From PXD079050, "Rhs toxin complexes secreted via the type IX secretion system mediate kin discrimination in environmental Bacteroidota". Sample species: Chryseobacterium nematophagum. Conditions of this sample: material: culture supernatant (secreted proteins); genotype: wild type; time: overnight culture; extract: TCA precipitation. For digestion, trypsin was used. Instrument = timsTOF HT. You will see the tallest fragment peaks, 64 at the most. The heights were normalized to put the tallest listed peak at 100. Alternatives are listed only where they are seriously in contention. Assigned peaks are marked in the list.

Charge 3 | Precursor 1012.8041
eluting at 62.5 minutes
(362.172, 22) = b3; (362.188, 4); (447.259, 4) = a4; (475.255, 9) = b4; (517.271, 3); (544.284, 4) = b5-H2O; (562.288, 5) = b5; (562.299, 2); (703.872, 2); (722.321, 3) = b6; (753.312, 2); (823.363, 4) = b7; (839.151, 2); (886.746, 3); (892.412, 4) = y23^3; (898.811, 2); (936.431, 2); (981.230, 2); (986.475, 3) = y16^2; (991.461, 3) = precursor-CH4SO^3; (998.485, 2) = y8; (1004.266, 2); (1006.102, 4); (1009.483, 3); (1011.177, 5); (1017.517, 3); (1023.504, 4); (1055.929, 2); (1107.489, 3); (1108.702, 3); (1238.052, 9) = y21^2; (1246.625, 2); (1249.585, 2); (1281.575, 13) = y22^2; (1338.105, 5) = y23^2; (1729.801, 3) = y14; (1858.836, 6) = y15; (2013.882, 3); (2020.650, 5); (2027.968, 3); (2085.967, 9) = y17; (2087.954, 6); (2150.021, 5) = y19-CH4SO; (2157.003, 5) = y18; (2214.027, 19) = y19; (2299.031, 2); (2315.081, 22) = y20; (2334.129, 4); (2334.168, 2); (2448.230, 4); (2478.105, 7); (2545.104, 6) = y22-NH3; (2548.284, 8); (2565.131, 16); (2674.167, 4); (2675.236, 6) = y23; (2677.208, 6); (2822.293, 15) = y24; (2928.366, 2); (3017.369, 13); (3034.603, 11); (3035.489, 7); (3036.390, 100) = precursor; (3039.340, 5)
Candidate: VDFISC[+57.0215]TGANLEEDLM[+15.9949]NLVAHSHYER
P(correct): 0.90
Other candidates: nothing close
PTMs: carbamidomethylation on C6 and oxidation on M16
Formula: C129H198N36O45S2
Calculated mass: 3035.3753 Da
Mass error: +5.0 ppm
Cleavages seen: 12 of 25
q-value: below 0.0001
Measured neutral mass: 3035.390 Da
Residues whose order the peaks leave open: V1-D2, E13-L18, V19-R26